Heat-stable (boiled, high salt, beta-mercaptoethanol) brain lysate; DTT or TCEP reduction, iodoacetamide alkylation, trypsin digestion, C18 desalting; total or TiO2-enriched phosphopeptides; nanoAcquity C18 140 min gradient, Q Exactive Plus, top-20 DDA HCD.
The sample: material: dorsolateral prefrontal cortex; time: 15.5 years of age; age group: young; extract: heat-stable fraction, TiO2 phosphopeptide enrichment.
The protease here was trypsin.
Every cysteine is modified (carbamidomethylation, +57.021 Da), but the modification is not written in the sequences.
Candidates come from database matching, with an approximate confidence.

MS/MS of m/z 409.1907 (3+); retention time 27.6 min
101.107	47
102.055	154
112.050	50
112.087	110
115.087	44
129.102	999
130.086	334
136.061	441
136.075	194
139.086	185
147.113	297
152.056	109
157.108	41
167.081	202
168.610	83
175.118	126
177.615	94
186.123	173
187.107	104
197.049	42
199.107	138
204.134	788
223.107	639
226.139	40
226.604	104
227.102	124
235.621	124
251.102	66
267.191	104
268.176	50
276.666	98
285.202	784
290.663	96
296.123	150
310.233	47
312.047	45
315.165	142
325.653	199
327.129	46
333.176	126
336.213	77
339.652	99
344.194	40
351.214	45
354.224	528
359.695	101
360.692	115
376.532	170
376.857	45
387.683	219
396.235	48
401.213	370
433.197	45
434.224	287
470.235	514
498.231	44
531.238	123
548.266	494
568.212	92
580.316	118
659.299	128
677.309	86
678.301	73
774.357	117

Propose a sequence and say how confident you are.
RKS(ph)PENTEGK [almost certain, 99%]

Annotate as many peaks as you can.
101.107: K immonium
102.055: E immonium
112.087: R-NH3 immonium
129.102: y1-H2O
130.086: y1-NH3
147.113: y1
177.615: b3-H3PO4++
186.123: y2-H2O
187.107: y2-NH3
199.107: internal PE-CO
204.134: y2
226.139: b4-H3PO4++
226.604: b3++
227.102: internal PE
267.191: b2-H2O
268.176: b2-NH3
285.202: b2
290.663: b5-H3PO4++
315.165: y3-H2O
333.176: y3
339.652: b5++
354.224: b3-H3PO4
376.532: precursor-H3PO4+++
387.683: y7++
434.224: y4
531.238: b4-H2O
548.266: y5
580.316: b5-H3PO4
659.299: y6-H2O
677.309: y6
678.301: b5
774.357: y7

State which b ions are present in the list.
b2, b3 and b5.

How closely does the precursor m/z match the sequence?
Error +0.2 ppm vs. calculated m/z 409.1906.

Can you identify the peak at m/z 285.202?
m/z 285.202 represents b2, namely the first 2 residues (RK), charge 1+.